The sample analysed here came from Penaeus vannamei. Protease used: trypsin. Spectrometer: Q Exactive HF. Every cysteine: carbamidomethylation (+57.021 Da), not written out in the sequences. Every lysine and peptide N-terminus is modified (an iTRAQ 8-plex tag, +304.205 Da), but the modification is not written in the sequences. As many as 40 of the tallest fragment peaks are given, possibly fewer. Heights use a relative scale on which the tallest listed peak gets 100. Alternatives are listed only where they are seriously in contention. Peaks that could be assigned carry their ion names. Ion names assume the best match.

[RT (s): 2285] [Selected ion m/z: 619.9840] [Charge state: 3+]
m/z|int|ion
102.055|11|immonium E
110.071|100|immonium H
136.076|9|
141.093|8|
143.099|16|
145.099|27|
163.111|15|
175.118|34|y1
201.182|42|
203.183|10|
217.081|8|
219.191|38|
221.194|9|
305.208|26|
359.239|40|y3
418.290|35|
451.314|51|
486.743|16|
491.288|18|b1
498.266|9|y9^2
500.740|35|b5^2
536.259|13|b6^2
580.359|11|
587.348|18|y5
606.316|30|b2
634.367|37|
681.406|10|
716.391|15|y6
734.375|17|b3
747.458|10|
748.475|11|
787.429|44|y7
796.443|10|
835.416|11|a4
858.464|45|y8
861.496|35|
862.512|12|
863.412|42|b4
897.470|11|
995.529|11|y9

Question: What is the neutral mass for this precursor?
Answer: 1856.930 Da, the result of (m/z minus 1.00728) times 3.

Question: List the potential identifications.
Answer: WDQEHAAELDALR
Confidence: 0.99
Also possible: none found

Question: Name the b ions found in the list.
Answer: b1, b2, b3, b4, b5 and b6.